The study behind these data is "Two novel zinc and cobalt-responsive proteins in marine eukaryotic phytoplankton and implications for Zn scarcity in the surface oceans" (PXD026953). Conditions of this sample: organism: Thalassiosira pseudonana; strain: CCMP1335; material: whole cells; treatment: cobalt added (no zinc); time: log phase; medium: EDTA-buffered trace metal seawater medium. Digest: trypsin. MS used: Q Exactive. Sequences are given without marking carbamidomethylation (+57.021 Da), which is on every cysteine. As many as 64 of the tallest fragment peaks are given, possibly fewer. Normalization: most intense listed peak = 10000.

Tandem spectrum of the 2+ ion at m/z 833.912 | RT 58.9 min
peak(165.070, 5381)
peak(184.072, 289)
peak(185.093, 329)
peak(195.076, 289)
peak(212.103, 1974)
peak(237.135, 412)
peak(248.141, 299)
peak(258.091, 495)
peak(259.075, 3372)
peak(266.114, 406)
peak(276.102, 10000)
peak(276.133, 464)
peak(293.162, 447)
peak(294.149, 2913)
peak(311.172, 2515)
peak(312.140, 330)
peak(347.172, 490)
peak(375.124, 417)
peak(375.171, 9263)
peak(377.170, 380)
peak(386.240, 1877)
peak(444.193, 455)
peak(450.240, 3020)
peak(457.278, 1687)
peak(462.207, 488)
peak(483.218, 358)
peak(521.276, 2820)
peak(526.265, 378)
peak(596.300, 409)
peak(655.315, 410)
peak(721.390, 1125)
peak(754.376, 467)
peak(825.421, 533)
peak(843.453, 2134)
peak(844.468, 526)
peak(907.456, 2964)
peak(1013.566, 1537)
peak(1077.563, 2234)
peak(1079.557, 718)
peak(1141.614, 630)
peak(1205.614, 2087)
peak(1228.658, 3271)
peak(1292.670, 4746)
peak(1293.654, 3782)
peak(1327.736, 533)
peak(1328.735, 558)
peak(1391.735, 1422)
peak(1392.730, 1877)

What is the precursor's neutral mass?
(m/z − 1.00728) × 2 = 1665.809 Da.

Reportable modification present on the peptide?
Yes, record oxidation on M1 and oxidation on M16.

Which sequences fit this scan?
M[+15.9949]QVSGAGIGETVAGVM[+15.9949]K 99%

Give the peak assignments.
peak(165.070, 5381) ?
peak(184.072, 289) ?
peak(185.093, 329) ?
peak(195.076, 289) ?
peak(212.103, 1974) b2-CH4SO
peak(237.135, 412) ?
peak(248.141, 299) ?
peak(258.091, 495) b2-H2O
peak(259.075, 3372) b2-NH3
peak(266.114, 406) ?
peak(276.102, 10000) b2
peak(276.133, 464) ?
peak(293.162, 447) ?
peak(294.149, 2913) y2
peak(311.172, 2515) b3-CH4SO
peak(312.140, 330) ?
peak(347.172, 490) a3
peak(375.124, 417) ?
peak(375.171, 9263) b3
peak(377.170, 380) ?
peak(386.240, 1877) y4-CH4SO
peak(444.193, 455) b4-H2O
peak(450.240, 3020) y4
peak(457.278, 1687) y5-CH4SO
peak(462.207, 488) b4
peak(483.218, 358) ?
peak(521.276, 2820) y5
peak(526.265, 378) b6-CH4SO
peak(596.300, 409) ?
peak(655.315, 410) ?
peak(721.390, 1125) y7
peak(754.376, 467) ?
peak(825.421, 533) ?
peak(843.453, 2134) ?
peak(844.468, 526) ?
peak(907.456, 2964) y9
peak(1013.566, 1537) y11-CH4SO
peak(1077.563, 2234) y11
peak(1079.557, 718) ?
peak(1141.614, 630) ?
peak(1205.614, 2087) y13
peak(1228.658, 3271) y14-CH4SO
peak(1292.670, 4746) y14
peak(1293.654, 3782) ?
peak(1327.736, 533) ?
peak(1328.735, 558) ?
peak(1391.735, 1422) y15
peak(1392.730, 1877) y15 M+1

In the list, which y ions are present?
y2, y4, y5, y7, y9, y11, y13, y14 and y15.

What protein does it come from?
Mitochondrial carrier protein (THAPSDRAFT_21069, B8BSF4, Thalassiosira pseudonana), residues 37 to 53.

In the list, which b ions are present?
b2, b3 and b4.

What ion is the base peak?
m/z 276.102 corresponds to b2, i.e. the first 2 residues (MQ), charge 1+.